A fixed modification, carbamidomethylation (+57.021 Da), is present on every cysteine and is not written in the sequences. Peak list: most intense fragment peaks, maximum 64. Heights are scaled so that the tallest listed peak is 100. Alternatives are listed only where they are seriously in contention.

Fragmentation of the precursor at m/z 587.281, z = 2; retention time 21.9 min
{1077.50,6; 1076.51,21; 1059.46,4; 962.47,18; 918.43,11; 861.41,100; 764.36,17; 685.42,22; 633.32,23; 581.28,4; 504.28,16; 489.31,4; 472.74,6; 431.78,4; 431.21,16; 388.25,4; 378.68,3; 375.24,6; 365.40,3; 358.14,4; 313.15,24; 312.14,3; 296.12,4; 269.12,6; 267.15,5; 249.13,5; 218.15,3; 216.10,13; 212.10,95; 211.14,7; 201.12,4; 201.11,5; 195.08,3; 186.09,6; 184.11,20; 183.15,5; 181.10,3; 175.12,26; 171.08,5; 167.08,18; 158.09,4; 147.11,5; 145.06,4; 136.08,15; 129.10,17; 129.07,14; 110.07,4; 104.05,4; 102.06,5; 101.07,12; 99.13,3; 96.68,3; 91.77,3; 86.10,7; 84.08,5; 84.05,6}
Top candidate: PNTPMEETVR
Confidence in the match: 99%
Formula: C48H80N14O18S | Theoretical neutral mass: 1172.5496 Da | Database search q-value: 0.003 | Protein: Voltage-gated potassium channel subunit beta-2 (KCNAB2, A0ABI8AB75) | Organism: Felis catus
Marked peaks:
84.05 → immonium E-H2O
102.06 → immonium E
104.05 → immonium M
158.09 → y1-NH3
175.12 → y1
184.11 → a2
195.08 → b2-NH3
201.12 → int. TV
212.10 → b2
216.10 → int. NT
296.12 → b3-NH3
313.15 → b3
375.24 → y3
431.21 → y7++
472.74 → y8-H2O++
504.28 → y4
633.32 → y5
764.36 → y6
861.41 → y7
962.47 → y8
1076.51 → y9

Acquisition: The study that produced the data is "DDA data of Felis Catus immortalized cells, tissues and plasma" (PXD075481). The specimen is from Felis catus. Tissue homogenized in 8 M urea, reduced (TCEP), alkylated (iodoacetamide), trypsin digested, C18 cleaned; nanoLC DDA on Q Exactive HF, mostly 4 h gradients, three replicate runs per tissue. Sample conditions: material: brain tissue; health: healthy. enzyme=trypsin. Tandem mass spectra were obtained on Q Exactive HF by means of HCD fragmentation.